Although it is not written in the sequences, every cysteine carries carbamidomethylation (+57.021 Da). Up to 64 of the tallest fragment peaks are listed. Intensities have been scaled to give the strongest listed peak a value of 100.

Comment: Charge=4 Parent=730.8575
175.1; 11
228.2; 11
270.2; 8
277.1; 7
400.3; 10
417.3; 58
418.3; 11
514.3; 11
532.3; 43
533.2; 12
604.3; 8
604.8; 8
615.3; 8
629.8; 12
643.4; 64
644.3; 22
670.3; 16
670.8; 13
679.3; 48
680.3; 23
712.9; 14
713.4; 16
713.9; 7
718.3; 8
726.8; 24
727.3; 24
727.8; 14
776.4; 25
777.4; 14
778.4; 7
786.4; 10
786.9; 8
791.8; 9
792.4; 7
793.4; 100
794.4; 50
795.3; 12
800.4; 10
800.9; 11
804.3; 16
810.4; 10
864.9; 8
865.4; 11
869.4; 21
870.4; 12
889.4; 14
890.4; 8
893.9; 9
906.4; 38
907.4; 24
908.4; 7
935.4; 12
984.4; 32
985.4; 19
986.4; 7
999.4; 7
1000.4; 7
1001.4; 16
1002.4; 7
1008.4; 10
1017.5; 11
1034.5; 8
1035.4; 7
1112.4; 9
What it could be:
1. LRDEEPEDKLNIFEGTQLNFDNGAR (prob. 0.99)
Elemental formula: C125H194N36O45
Calculated mass: 2919.3999 Da
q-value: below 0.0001
Protein: Hemolysin-type calcium-binding region (Tery_0424, Q119E0)
Taxon: Trichodesmium erythraeum
Measured neutral mass: 2919.401 Da
Residues whose order the peaks leave open: L1-R2, D3-E4, P6-E7, L10-N11, N22-A24
Annotated peaks:
793.4 → y7
643.4 → b5
417.3 → y4
794.4 → y7 isotope
679.3 → y6
532.3 → y5
906.4 → y8
984.4 → b8
776.4 → y7-NH3
727.3 → b12 2+
907.4 → y8 isotope
680.3 → y6 isotope
644.3 → b5 isotope
869.4 → b7
985.4 → b8 isotope
670.3 → b11 2+
889.4 → y8-NH3
777.4 → y7-NH3 isotope
533.2 → y5 isotope
870.4 → b7 isotope
1017.5 → y9-NH3 or y18-H2O 2+
800.9 → b13 2+
514.3 → b4
175.1 → y1
418.3 → y4 isotope
893.9 → b15 2+
1112.4 → b9
1034.5 → y9
864.9 → b14 2+
615.3 → a5
890.4 → y8-NH3 isotope
270.2 → b2
1035.4 → y9 isotope

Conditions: The biological source of the sample is Trichodesmium erythraeum IMS101. Recorded for this sample: strain: IMS101. Proteins were digested with trypsin. The instrument used was Orbitrap Fusion. Fragment m/z values are accurate only to about 0.5.